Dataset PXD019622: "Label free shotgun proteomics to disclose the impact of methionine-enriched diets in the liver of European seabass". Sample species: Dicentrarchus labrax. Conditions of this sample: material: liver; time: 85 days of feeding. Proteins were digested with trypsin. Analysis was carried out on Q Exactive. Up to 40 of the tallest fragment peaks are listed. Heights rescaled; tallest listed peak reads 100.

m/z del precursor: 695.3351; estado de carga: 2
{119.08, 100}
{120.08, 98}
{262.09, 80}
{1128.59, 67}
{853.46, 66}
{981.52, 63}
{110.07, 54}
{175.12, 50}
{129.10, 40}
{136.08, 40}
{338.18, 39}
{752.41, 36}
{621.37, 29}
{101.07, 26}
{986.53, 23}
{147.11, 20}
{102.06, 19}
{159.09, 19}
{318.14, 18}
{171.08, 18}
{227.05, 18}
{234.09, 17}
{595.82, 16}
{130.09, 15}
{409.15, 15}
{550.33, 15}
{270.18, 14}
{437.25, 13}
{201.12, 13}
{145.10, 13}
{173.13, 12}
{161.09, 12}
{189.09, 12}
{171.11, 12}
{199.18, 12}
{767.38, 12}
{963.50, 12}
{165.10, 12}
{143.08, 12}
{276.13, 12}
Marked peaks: y1 +R at 175.12, y2 +Y at 338.18, y3 +V at 437.25, y4 +L at 550.33, y5 +A at 621.37, y6 +M at 752.41, y7 +T at 853.46, y8 +Q at 981.52, y9 +F at 1128.59, b2 +TC[+57.0215] at 262.09, b3 +F at 409.15, y8-H2O at 963.50, a2 at 234.09, int. FQ at 276.13, imm Q at 101.07, imm F at 120.08, imm Y at 136.08
Ranking:
1) TC[+57.0215]FQTMALVYR 99%
Mods: carbamidomethylation on C2
Error: -1.7 ppm
Explained intensity: 58%
Protein: Mitochondrial 2-oxodicarboxylate carrier (slc25a21, A0A8P4FWY8)
Stretches of unproven order: T1-C2